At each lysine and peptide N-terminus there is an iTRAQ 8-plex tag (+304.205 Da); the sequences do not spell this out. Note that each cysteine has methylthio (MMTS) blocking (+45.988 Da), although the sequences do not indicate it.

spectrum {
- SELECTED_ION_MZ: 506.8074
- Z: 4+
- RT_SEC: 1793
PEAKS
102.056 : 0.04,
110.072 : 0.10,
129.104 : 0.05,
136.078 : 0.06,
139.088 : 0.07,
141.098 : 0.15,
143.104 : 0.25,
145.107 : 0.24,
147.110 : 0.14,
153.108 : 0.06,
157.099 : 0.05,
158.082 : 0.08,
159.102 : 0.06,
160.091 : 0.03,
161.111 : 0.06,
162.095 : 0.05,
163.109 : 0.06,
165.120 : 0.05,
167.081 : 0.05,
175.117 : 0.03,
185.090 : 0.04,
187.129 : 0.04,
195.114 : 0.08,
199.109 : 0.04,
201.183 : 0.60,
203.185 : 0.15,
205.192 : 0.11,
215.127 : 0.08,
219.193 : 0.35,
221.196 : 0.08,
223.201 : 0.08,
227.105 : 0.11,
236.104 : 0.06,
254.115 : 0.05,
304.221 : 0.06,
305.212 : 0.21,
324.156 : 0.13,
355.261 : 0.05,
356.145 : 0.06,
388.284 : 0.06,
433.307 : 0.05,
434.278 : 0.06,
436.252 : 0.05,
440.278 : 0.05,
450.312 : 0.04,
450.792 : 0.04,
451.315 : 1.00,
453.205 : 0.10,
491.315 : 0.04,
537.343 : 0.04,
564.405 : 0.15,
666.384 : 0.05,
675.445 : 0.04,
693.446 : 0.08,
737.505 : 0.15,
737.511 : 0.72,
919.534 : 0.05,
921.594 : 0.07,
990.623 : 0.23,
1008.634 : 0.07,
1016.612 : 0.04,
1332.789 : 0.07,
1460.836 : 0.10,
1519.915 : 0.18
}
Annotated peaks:
451.315: y(1)
564.405: y(2)
693.446: y(3)
919.534: y(5)
1016.612: y(6)
737.511: b(1)
921.594: b(3)
1008.634: b(4)
666.384: b(7)^2
1460.836: b(8)
433.307: y(1)-H2O
675.445: y(3)-H2O
990.623: b(4)-H2O
324.156: int(PPE)
356.145: int(PEE)
102.056: Imm-E
305.212: tag ion
Peptide: KPSSPPEELK
Chance of being right: 99%
Chemical formula: C70[13C]21H154N21[15N]3O26 | Monoisotopic mass: 2023.2082 Da | Error: -3.8 ppm | Backbone bonds with an ion: 7 of 9 | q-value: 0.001 | Source protein: Urokinase-type plasminogen activator (PLAU, P00749) | Species: Homo sapiens | Neutral mass: 2023.200 Da | Stretches of unproven order: P2-S3, P6-E7

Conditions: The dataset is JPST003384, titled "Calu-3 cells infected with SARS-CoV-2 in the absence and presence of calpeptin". In terms of species, the sample is from Homo sapiens. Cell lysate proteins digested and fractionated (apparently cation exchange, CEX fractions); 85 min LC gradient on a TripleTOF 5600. Sample details: strain: Calu-3; material: cells. Digested with trypsin. Data were collected on TripleTOF 5600.